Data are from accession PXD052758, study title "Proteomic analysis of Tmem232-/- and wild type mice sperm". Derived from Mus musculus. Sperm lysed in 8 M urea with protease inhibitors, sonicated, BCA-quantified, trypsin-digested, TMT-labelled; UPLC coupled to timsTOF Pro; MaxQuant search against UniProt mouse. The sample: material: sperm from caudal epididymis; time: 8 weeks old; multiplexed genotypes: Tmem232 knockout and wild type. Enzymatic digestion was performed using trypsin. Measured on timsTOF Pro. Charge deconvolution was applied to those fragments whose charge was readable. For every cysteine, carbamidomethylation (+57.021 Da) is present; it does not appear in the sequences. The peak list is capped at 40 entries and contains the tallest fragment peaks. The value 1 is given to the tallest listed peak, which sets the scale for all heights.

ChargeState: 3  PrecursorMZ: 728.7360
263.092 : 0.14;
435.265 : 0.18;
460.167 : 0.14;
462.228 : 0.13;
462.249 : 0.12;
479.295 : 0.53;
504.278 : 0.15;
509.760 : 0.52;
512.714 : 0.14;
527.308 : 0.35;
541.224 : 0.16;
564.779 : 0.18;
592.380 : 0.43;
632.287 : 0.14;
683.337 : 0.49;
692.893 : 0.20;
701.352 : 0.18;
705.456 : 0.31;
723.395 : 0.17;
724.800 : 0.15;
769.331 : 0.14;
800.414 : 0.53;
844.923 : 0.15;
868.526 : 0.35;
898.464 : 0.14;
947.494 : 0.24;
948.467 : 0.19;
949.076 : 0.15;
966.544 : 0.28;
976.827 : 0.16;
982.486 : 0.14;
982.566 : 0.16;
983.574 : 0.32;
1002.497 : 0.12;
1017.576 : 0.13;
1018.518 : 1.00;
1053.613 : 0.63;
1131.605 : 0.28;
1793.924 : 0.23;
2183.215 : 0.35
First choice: KLDQDTVFALANYILFKGK
Confidence: almost certain, 99%
Other possibilities: none
Residues whose order the peaks leave open: K1-T6, F16-K19
Identified fragments:
m/z 460.17: int DQDT
m/z 479.30: y4
m/z 504.28: int NYIL
m/z 509.76: b9^2+
m/z 527.31: y9^2+
m/z 592.38: y5
m/z 683.34: b6-H2O
m/z 692.89: y12^2+
m/z 701.35: b6
m/z 705.46: y6
m/z 800.41: b7
m/z 868.53: y7
m/z 947.49: b8
m/z 982.57: y8
m/z 1018.52: b9
m/z 1053.61: y9
m/z 1131.61: b10